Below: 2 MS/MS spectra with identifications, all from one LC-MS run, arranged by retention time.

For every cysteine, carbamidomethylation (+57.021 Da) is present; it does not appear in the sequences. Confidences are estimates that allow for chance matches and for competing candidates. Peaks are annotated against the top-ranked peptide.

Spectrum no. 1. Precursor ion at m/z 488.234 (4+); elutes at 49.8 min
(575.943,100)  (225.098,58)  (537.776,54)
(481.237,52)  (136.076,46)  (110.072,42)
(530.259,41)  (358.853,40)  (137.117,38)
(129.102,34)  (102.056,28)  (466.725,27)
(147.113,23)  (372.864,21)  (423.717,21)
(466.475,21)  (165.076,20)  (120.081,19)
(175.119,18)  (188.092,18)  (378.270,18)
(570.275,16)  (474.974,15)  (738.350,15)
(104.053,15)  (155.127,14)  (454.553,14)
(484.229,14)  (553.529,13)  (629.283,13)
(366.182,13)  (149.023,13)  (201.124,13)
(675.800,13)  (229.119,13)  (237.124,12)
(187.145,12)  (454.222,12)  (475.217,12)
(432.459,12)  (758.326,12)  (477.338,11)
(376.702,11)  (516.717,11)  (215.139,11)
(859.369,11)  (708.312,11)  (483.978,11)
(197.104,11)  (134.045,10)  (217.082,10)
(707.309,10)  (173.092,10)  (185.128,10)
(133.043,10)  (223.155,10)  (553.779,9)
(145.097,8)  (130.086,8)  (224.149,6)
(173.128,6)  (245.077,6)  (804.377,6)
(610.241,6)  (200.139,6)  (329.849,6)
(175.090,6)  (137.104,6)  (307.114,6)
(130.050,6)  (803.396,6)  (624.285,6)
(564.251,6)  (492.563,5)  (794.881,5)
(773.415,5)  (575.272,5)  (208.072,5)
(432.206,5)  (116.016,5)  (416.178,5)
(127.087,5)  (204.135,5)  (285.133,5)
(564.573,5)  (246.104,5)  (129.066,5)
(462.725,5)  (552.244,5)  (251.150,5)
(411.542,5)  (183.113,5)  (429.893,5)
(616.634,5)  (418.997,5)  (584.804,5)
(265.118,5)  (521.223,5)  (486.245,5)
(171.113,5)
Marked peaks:
575.943 y13^3
225.098 b2
110.072 Imm-H
530.259 y12^3
102.056 Imm-E
466.725 y14^4 isotope
372.864 y8^3
466.475 y14^4
175.119 y1
454.553 y10^3 isotope
484.229 precursor-17^4 isotope
229.119 b4-18^2
454.222 y10^3
758.326 b12-18^2
483.978 precursor-17^4
197.104 a2
329.849 y7^3
492.563 y11^3
794.881 y12^2
Sequence: SHHLDEDEERERIER - confident, 98%
Modifications: none; Molecular formula: C78H124N28O31; Matched intensity: 33%; Bonds covered: 8 of 14

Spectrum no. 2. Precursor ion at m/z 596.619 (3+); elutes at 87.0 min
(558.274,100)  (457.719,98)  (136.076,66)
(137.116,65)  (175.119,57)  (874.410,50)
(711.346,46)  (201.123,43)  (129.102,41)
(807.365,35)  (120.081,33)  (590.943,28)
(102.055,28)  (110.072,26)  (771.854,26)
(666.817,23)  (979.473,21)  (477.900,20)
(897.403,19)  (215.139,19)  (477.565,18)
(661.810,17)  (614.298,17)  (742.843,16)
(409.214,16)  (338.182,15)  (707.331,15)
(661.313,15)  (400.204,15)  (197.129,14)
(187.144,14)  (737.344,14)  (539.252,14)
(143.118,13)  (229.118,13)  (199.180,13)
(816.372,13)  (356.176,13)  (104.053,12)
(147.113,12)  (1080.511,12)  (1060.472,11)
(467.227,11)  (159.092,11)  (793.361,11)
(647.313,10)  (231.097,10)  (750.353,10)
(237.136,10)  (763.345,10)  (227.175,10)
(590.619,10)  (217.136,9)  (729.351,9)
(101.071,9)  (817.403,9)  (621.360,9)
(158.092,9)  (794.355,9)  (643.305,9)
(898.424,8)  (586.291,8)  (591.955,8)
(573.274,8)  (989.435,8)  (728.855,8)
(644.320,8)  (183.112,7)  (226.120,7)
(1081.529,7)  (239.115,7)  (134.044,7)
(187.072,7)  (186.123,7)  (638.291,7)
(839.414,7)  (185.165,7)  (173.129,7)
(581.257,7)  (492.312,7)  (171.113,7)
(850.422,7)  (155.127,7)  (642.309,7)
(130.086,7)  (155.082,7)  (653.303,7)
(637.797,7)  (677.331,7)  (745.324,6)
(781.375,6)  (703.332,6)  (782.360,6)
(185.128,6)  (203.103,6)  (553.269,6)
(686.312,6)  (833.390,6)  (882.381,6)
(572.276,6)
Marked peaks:
558.274 y12^3
457.719 b7^2
136.076 Imm-Y
175.119 y1
874.410 y6
711.346 y5
201.123 a2
807.365 b12^2
120.081 Imm-F
590.943 precursor-17^3
102.055 Imm-E
771.854 y11-17^2
477.900 y10^3 isotope
897.403 b7-17
477.565 y10^3
661.810 b10^2 isotope
614.298 y4
742.843 b11^2
707.331 y10-17^2
661.313 b10^2
400.204 b6^2
539.252 b8^2
229.118 b2
356.176 y5^2
1060.472 b8-17
467.227 y3
590.619 precursor-18^3
158.092 y1-17
643.305 b5
573.274 y8^2
989.435 y7
637.797 y9^2
Sequence: DLERERDYPFYER - confident, 99%
Modifications: none; Molecular formula: C79H114N22O26; Matched intensity: 54%; Bonds covered: 12 of 12

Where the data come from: The sample derives from Homo sapiens. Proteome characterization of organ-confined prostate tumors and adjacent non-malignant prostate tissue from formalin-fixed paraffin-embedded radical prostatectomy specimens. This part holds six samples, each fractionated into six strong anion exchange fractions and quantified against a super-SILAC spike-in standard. The sample: material: prostate tissue, FFPE radical prostatectomy; extract: whole cell protein extract, FASP digest; method: super-SILAC spike-in, SAX fractionation, Q Exactive. Cleavage enzyme: trypsin. MS2 fragmentation method: HCD.